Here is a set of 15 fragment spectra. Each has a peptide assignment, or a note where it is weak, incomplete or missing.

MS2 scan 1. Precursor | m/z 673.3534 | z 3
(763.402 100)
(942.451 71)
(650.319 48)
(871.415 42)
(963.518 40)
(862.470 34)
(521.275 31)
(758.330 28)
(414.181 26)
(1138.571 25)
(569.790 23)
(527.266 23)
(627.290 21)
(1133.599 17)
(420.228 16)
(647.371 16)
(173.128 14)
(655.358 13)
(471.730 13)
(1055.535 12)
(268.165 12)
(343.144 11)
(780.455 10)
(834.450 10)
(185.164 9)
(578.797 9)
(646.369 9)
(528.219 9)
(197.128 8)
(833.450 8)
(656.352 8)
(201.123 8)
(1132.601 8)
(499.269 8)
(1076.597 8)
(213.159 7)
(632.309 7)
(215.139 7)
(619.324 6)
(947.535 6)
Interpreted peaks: 420.228 [y3 +C(+71.04)VK], 521.275 [y4 +T], 650.319 [y5 +E], 763.402 [y6 +L], 862.470 [y7 +V], 963.518 [y8 +T], 1076.597 [y9 +L], 528.219 [b4], 627.290 [b5 +V], 758.330 [b6 +M], 871.415 [b7 +L], 942.451 [b8 +A], 471.730 [b8^2], 1055.535 [b9 +L], 578.797 [b10^2 +T], 632.309 [y5-H2O], 1138.571 [b10-H2O], 569.790 [b10-H2O^2], 619.324 [b11-H2O^2], 173.128 [internal TV-CO], 185.164 [internal VL-CO], 197.128 [internal LT-H2O], 201.123 [internal TV], 213.159 [internal VL], 215.139 [internal LT]
Top candidate: NFHEVMLALTVLETC(+71.04)VK (0.75)
Measured neutral mass: 2017.038 Da

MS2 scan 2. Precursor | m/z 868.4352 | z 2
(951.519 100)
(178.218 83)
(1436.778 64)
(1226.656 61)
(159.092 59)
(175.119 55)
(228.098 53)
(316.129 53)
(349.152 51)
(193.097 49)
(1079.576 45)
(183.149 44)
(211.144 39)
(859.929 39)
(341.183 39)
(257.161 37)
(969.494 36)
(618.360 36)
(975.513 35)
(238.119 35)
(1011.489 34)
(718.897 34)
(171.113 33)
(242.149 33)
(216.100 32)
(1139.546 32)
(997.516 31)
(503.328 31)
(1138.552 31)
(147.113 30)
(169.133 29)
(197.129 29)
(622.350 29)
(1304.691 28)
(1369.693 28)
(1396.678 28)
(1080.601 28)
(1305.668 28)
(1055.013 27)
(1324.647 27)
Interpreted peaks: 175.119 [y1 +R], 975.513 [y7], 1324.647 [y10 +DSF], 228.098 [b2 +(+27.99)-AQ], 341.183 [b3 +L], 1011.489 [b9], 1139.546 [b10 +Q], 1396.678 [b12-H2O]
Top candidate: (+27.99)-AQLADSFHLQQFFR (0.85)
Precursor mass error: +4.6 ppm
Cleavages seen: 7 of 13
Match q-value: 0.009
Measured neutral mass: 1734.856 Da
Residues whose order the peaks leave open: A1-Q2, D5-F7, H8-L9, Q11-F13

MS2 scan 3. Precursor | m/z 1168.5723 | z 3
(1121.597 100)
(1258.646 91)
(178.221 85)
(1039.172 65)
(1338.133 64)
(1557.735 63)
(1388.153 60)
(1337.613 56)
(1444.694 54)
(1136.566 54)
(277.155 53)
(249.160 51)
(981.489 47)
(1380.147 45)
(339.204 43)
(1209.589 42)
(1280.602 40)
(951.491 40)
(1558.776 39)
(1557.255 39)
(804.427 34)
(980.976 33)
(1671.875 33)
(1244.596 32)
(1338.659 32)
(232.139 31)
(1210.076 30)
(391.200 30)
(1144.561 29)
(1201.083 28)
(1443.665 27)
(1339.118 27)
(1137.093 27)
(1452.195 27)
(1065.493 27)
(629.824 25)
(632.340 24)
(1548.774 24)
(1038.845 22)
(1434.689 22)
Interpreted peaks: nothing assigned
Top candidate: not identified
Measured neutral mass: 3502.695 Da

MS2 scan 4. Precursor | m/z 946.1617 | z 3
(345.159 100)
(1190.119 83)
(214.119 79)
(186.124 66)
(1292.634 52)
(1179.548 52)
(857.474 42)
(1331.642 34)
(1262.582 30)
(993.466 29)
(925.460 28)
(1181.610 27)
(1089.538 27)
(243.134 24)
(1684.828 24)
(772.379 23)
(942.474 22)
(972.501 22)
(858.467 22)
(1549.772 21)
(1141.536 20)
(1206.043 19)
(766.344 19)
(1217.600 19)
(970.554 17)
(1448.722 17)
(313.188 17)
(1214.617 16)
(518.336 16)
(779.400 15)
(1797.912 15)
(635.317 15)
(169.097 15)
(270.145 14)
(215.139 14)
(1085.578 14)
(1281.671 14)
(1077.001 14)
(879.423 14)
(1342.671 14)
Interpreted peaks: 635.317 [y5], 772.379 [y6 +H], 972.501 [y8 +SL], 1085.578 [y9 +L], 1214.617 [y10 +E], 1342.671 [y11 +Q], 1684.828 [y14 +DNL], 1797.912 [y15 +L], 1190.119 [y21^2], 214.119 [b2 +NV], 345.159 [b3 +M], 1181.610 [y21-NH3^2], 186.124 [a2], 169.097 [internal PA], 215.139 [internal TI], 243.134 [internal EL], 270.145 [internal PAT], 313.188 [internal IAQ]
Top candidate: NVMIPATIAQLDNLQELSLHQC(+71.04)SVK (0.35)
Measured neutral mass: 2835.463 Da

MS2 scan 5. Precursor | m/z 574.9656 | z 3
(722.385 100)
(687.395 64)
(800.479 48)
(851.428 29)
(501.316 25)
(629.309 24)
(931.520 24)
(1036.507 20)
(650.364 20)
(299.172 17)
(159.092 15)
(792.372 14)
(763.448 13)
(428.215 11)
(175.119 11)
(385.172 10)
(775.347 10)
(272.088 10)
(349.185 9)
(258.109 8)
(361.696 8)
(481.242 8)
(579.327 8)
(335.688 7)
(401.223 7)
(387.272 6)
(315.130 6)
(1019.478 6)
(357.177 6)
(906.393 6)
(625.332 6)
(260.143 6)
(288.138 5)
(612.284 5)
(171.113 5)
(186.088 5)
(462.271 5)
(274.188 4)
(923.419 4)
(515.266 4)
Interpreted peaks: 175.119 [y1 +R], 274.188 [y2 +V], 387.272 [y3 +L], 501.316 [y4 +N], 687.395 [y5 +W], 800.479 [y6 +I], 931.520 [y7 +M], 288.138 [b2 +C(+71.04)L], 401.223 [b3 +L], 515.266 [b4 +N], 629.309 [b5 +N], 792.372 [b6 +Y], 923.419 [b7 +M], 1036.507 [b8 +I], 335.688 [y5-NH3^2], 612.284 [b5-NH3], 775.347 [b6-NH3], 906.393 [b7-NH3], 1019.478 [b8-NH3], 260.143 [a2], 159.092 [immonium W]
Top candidate: C(+71.04)LLNNYMIWNLVR (0.75)
Measured neutral mass: 1721.875 Da

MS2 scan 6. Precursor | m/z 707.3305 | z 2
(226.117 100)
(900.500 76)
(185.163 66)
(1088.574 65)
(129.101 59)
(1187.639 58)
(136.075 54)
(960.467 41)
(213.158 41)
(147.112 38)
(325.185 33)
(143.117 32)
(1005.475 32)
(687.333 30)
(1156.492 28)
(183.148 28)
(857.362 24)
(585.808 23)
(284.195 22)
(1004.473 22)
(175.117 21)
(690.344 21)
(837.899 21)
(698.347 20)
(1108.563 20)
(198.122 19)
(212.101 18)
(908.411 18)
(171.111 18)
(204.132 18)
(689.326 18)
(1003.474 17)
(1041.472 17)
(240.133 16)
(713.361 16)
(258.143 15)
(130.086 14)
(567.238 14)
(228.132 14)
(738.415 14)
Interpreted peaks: 175.117 [y1 +R], 857.362 [y6], 1041.472 [y8 +AI], 1156.492 [y9 +D], 258.143 [b2 +EK], 240.133 [b2-H2O]
Top candidate: EKDAIEC(+71.04)FMTR (0.35)
Measured neutral mass: 1412.646 Da

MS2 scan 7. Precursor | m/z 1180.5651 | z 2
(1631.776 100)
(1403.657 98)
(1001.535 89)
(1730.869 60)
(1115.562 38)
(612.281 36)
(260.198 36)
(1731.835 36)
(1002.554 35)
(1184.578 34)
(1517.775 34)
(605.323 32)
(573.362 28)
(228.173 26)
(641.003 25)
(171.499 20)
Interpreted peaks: 260.198 [y2 +LK], 573.362 [y5 +AEI], 1001.535 [y9], 1403.657 [y12 +C(+71.04)NN], 1631.776 [y14 +DI], 1730.869 [y15 +V], 612.281 [b6-H2O]
Top candidate: GVEGTWVDIC(+71.04)NNPAMEAEILK (0.40)
Measured neutral mass: 2359.116 Da

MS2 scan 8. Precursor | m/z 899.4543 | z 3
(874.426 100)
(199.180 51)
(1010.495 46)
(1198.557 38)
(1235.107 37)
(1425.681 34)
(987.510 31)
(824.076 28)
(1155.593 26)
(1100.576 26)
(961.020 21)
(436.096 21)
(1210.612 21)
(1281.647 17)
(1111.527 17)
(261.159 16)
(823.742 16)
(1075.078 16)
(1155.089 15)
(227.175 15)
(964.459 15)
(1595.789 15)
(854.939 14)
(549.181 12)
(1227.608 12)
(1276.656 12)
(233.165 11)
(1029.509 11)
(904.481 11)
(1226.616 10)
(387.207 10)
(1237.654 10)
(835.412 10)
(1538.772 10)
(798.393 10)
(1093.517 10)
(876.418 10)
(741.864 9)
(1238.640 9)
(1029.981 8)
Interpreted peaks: 874.426 [y9], 987.510 [y10 +I], 1237.654 [y12 +HL], 904.481 [y17^2], 961.020 [y18^2 +L], 1075.078 [y20^2 +DI], 1155.089 [y21^2 +C(+57.02)], 1235.107 [y22^2 +C(+57.02)], 823.742 [y22^3], 227.175 [b2 +LI], 387.207 [b3 +C(+57.02)], 1595.789 [b13], 798.393 [b13^2], 854.939 [b14^2 +L], 199.180 [a2], 436.096 [internal C(+57.02)C(+57.02)D], 549.181 [internal IC(+57.02)C(+57.02)D], 824.076 [y22^3+i], 1155.593 [y21^2+i]
Top candidate: LIC(+57.02)C(+57.02)DILDVLDKHLIPAANTGESK via the M+1 peak (0.35)
Measured neutral mass: 2695.341 Da (M+1 peak)

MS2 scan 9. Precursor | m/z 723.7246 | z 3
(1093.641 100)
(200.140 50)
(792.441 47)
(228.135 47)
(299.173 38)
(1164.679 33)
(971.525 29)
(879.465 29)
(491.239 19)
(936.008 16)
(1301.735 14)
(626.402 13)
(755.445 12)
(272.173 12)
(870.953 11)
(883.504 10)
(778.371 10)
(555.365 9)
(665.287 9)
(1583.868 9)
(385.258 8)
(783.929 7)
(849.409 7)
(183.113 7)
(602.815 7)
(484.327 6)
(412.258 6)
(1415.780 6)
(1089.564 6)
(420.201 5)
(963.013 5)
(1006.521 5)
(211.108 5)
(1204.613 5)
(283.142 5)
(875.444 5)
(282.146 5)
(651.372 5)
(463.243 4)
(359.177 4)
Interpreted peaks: 272.173 [y2 +PR], 385.258 [y3 +I], 484.327 [y4 +V], 555.365 [y5 +A], 626.402 [y6 +A], 755.445 [y7 +E], 883.504 [y8 +Q], 1093.641 [y10 +PL], 1164.679 [y11 +A], 1301.735 [y12 +H], 651.372 [y12^2], 1415.780 [y13 +N], 1583.868 [y15 +PA], 792.441 [y15^2], 879.465 [y16^2 +C(+71.04)], 936.008 [y17^2 +L], 971.525 [y18^2 +A], 228.135 [b2 +NL], 299.173 [b3 +A], 412.258 [b4 +L], 783.929 [y15-NH3^2], 870.953 [y16-NH3^2], 963.013 [y18-NH3^2], 211.108 [b2-NH3], 282.146 [b3-NH3], 200.140 [a2], 283.142 [internal PAN], 359.177 [internal ALC(+71.04)], 420.201 [internal PANH], 491.239 [internal PANHA]
Top candidate: NLALC(+71.04)PANHAPLQEAAVIPR (0.90)
Precursor mass error: -0.2 ppm
Cleavages seen: 15 of 19
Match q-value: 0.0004
Measured neutral mass: 2168.152 Da
Residues whose order the peaks leave open: N1-L2, P6-A7, P11-L12, P19-R20

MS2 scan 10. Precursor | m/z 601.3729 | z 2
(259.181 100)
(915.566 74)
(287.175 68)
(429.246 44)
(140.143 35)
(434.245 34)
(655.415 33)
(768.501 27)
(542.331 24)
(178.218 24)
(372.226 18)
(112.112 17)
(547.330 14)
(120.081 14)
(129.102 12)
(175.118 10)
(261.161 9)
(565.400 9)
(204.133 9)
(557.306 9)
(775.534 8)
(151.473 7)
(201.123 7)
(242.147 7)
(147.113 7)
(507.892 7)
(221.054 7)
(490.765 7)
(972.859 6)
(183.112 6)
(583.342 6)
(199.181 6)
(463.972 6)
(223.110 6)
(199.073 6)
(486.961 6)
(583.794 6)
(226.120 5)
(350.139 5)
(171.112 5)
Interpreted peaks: 147.113 [y1 +K], 204.133 [y2 +G], 372.226 [y4 +PA], 429.246 [y5 +G], 542.331 [y6 +L], 655.415 [y7 +L], 768.501 [y8 +L], 915.566 [y9 +F], 287.175 [b2 +(+26.02)-FL], 434.245 [b3 +F], 547.330 [b4 +L], 129.102 [y1-H2O], 259.181 [a2], 171.112 [internal LG], 226.120 [internal GPA], 261.161 [internal LF], 120.081 [immonium F]
Top candidate: (+26.02)-FLFLLLGPAGK (0.80)
Measured neutral mass: 1200.731 Da

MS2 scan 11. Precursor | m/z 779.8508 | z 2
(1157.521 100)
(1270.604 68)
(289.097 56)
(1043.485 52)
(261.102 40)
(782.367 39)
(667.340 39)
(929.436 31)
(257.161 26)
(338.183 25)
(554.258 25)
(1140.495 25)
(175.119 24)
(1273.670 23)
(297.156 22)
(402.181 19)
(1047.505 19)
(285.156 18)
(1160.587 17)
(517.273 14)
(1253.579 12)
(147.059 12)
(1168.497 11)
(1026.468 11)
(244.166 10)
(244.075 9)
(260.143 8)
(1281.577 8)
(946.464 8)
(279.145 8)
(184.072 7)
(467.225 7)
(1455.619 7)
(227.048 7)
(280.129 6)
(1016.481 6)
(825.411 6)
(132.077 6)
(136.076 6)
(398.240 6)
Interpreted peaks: 175.119 [y1 +R], 338.183 [y2 +Y], 467.225 [y3 +E], 554.258 [y4 +S], 667.340 [y5 +L], 782.367 [y6 +D], 929.436 [y7 +F], 1043.485 [y8 +N], 1157.521 [y9 +N], 1270.604 [y10 +L], 289.097 [b2 +NC(+71.04)], 402.181 [b3 +L], 1140.495 [y9-NH3], 1253.579 [y10-NH3], 261.102 [a2], 136.076 [immonium Y]
Top candidate: NC(+71.04)LNNFDLSEYR (0.75)
Measured neutral mass: 1557.687 Da

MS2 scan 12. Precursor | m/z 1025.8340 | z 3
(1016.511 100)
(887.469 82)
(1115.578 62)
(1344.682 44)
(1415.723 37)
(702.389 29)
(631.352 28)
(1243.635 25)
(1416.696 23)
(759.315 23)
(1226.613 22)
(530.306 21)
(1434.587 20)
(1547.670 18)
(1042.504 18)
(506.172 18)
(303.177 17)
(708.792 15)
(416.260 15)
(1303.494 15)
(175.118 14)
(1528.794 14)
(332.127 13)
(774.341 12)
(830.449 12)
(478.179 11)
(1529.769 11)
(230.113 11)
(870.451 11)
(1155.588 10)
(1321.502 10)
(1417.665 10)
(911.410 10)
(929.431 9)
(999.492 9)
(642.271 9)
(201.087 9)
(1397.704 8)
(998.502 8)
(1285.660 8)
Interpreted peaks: 175.118 [y1 +R], 303.177 [y2 +Q], 416.260 [y3 +L], 530.306 [y4 +N], 631.352 [y5 +T], 702.389 [y6 +A], 830.449 [y7 +Q], 887.469 [y8 +G], 1016.511 [y9 +E], 1115.578 [y10 +V], 1243.635 [y11 +Q], 1344.682 [y12 +T], 1415.723 [y13 +A], 1528.794 [y14 +L], 1285.660 [y25^2], 201.087 [b2 +EA], 332.127 [b3 +M], 506.172 [b4 +C(+71.04)], 759.315 [b7 +PGV], 1321.502 [b13], 1434.587 [b14 +L], 1547.670 [b15 +L], 998.502 [y9-H2O], 999.492 [y9-NH3], 1226.613 [y11-NH3], 1397.704 [y13-H2O], 1303.494 [b13-H2O], 478.179 [a4], 230.113 [internal TQ]
Top candidate: EAMC(+71.04)PGVSGEDSSLLLATQVEGQATNLQR (0.90)
Precursor mass error: +5.0 ppm
Cleavages seen: 20 of 28
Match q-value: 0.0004
Measured neutral mass: 3074.480 Da
Residues whose order the peaks leave open: E1-A2, P5-V7, S8-S13

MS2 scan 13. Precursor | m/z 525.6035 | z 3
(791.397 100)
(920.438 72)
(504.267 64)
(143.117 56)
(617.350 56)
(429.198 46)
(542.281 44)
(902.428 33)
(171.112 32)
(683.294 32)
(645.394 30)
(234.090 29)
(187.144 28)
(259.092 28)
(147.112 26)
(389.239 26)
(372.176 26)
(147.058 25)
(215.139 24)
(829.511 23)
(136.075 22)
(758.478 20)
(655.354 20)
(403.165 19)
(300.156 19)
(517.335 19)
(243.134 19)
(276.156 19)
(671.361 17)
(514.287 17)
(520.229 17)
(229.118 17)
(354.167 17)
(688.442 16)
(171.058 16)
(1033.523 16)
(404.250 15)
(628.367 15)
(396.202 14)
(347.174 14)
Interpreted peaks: 147.112 [y1 +K], 276.156 [y2 +E], 389.239 [y3 +L], 504.267 [y4 +D], 617.350 [y5 +L], 791.397 [y6 +C(+71.04)], 396.202 [y6^2], 920.438 [y7 +E], 1033.523 [y8 +L], 171.112 [b2 +AV], 300.156 [b3 +E], 429.198 [b4 +E], 542.281 [b5 +L], 902.428 [y7-H2O], 143.117 [a2], 514.287 [a5], 215.139 [internal EL-CO], 229.118 [internal VE], 243.134 [internal EL], 259.092 [internal EE], 354.167 [internal EEL-H2O], 372.176 [internal EEL], 403.165 [internal C(+71.04)LD]
Top candidate: AVEELLEC(+71.04)LDLEK (0.90)
Precursor mass error: -1.4 ppm
Cleavages seen: 11 of 12
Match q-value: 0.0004
Measured neutral mass: 1573.789 Da
Residues whose order the peaks leave open: A1-V2

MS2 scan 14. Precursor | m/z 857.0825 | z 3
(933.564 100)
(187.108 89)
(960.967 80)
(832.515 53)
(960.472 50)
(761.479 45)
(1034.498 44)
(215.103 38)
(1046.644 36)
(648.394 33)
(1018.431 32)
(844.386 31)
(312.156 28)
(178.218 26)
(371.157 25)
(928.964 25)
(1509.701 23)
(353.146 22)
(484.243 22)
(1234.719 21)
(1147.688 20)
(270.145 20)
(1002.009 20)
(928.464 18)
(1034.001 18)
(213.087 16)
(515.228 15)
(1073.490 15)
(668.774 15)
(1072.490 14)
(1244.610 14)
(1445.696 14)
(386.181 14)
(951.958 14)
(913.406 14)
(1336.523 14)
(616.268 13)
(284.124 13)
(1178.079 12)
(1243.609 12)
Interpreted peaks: 960.967 [y16^2], 1034.498 [y17^2 +F], 1178.079 [y20^2 +SSL], 215.103 [b2 +DV], 960.472 [b9], 928.964 [y16-CH4SO^2], 951.958 [y16-H2O^2], 284.124 [b3-H2O], 371.157 [b4-H2O], 484.243 [b5-H2O], 187.108 [a2], 312.156 [internal PDV]
Top candidate: DVSSLFPDVVNC(+57.02)M(+15.99)QTDN(+0.98)LELKK (0.30); or DVSSLFPDVVN(+0.98)C(+57.02)M(+15.99)QTDNLELKK (0.20); or DVSSLFPDVVNC(+57.02)M(+15.99)Q(+0.98)TDNLELKK (0.05)
Localization is not certain.
Measured neutral mass: 2568.226 Da

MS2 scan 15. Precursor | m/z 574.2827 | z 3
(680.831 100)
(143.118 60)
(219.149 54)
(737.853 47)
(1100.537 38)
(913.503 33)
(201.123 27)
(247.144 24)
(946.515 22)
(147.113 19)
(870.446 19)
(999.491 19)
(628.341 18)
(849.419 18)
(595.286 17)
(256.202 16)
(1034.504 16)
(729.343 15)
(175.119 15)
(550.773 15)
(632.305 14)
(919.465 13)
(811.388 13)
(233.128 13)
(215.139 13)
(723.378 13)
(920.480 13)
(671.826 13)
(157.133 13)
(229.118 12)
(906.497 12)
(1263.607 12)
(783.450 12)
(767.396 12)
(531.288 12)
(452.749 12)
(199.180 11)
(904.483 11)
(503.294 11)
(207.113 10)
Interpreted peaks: 175.119 [y1 +R], 595.286 [y4 +E(+57.02)FS], 723.378 [y5 +K], 870.446 [y6 +F], 999.491 [y7 +E], 1100.537 [y8 +T], 550.773 [y8^2], 1263.607 [y9 +Y], 632.305 [y9^2], 680.831 [y10^2 +P], 737.853 [y11^2 +N], 811.388 [y12^2 +F], 247.144 [b2 +VF], 671.826 [y10-H2O^2], 729.343 [y11-NH3^2], 219.149 [a2]
Top candidate: VFNPYTEFKE(+57.02)FSR (0.70)
Measured neutral mass: 1719.826 Da

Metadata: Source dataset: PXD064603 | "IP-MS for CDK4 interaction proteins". Species: Homo sapiens. Proteolysis was carried out with trypsin. Fragmentation by HCD; spectra measured on Orbitrap Fusion Lumos.